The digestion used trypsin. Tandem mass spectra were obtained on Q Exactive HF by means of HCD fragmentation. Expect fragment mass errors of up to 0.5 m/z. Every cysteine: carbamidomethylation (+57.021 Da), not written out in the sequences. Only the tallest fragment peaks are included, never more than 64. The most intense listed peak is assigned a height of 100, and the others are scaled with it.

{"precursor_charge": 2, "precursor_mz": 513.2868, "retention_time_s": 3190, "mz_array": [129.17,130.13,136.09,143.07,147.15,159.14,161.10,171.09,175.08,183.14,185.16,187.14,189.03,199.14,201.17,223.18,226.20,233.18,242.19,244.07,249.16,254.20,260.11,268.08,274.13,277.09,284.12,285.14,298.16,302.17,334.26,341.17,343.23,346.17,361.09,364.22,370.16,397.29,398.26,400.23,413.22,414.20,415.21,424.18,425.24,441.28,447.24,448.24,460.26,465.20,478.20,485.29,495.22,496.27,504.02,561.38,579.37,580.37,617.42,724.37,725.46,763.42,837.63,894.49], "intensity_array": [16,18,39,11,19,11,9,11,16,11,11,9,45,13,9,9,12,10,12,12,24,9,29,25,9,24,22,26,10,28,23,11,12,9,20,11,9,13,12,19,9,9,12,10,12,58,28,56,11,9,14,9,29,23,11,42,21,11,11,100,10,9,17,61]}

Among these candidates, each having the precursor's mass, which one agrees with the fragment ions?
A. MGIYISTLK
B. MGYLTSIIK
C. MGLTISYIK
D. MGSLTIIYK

A, that is, MGIYISTLK. b and y ions matched in the spectrum: 11 for A, 9 for B, 8 for C and 5 for D.

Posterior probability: 99%
Fragment matches: {"147.15": "y(1)", "260.11": "y(2)", "361.09": "y(3)", "448.24": "y(4)", "561.38": "y(5)", "724.37": "y(6)", "837.63": "y(7)", "894.49": "y(8)", "189.03": "b(2)", "302.17": "b(3)", "465.20": "b(4)", "129.17": "y(1)-H2O", "242.19": "y(2)-H2O", "343.23": "y(3)-H2O", "171.09": "b(2)-H2O", "284.12": "b(3)-H2O", "447.24": "b(4)-H2O", "161.10": "a(2)", "274.13": "a(3)", "136.09": "Imm-Y", "725.46": "y(6)+i"}